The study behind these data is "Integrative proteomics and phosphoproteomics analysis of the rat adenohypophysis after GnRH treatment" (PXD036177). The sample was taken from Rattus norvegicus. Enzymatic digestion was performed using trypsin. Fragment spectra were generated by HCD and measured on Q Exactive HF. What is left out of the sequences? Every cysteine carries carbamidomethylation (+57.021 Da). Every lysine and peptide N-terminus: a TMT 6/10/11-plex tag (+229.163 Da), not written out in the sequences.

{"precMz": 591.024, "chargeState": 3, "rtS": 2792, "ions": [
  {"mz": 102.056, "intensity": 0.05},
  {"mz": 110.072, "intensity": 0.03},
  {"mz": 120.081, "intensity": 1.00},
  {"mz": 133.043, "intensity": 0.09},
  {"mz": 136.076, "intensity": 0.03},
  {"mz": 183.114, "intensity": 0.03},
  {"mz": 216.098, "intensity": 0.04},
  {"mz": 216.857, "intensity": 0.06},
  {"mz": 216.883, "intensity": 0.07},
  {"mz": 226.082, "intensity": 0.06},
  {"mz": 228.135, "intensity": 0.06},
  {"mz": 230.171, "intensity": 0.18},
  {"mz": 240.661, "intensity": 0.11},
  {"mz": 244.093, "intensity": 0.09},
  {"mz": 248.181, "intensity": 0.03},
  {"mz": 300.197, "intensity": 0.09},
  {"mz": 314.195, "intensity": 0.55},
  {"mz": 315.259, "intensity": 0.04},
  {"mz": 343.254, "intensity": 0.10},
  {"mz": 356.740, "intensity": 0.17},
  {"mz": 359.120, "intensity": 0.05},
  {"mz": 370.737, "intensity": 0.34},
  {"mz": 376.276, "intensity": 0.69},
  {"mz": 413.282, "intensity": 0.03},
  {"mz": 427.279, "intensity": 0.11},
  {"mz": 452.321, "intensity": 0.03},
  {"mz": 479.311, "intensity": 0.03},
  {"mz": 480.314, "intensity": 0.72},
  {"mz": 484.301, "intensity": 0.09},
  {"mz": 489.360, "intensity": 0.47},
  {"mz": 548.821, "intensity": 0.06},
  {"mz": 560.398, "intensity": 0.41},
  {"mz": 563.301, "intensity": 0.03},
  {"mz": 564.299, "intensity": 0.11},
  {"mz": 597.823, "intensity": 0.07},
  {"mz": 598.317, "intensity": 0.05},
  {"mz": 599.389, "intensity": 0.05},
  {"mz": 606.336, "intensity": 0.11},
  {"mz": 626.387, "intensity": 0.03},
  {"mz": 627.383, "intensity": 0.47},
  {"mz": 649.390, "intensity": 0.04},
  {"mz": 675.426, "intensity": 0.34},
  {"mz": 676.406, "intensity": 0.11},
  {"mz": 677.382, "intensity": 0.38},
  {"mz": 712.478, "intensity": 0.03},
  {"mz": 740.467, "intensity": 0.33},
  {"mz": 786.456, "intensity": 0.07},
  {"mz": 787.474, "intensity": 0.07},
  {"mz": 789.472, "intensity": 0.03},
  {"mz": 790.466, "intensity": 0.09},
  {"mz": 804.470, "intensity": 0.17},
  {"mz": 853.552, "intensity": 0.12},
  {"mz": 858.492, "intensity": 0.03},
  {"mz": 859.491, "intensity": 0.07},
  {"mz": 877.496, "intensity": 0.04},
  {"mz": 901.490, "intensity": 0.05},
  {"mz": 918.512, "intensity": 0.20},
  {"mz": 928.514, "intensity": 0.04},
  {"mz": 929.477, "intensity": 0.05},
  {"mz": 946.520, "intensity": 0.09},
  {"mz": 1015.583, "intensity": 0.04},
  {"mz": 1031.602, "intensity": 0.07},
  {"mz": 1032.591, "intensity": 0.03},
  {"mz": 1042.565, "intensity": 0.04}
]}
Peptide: IHFLLNEDALK 0.99
Modifications: only the fixed ones; Monoisotopic mass: 1770.0446 Da; Explained intensity: 79%; Cleavages seen: 10 of 10; Observed mass: 1770.050 Da; Order taken from the database: none
Fragment matches: 120.081 imm F, 480.314 b2, 376.276 y1, 314.195 b3++, 627.383 b3, 489.360 y2, 560.398 y3, 370.737 b4++, 675.426 y4, 740.467 b4, 918.512 y6, 230.171 tag ion, 804.470 y5, 853.552 b5, 427.279 b5++, 606.336 b8++, 240.661 b2++, 343.254 b1, 484.301 b6++, 244.093 internal-NE, 1031.602 y7, 597.823 b8-NH3++, 786.456 y5-H2O, 226.082 internal-NE-H2O, 228.135 internal-LN, 548.821 b7++, 359.120 internal-NED, 599.389 a3, 901.490 y6-NH3, 102.056 imm E, 315.259 a1, 216.098 internal-NE-CO, 110.072 imm H, 452.321 a2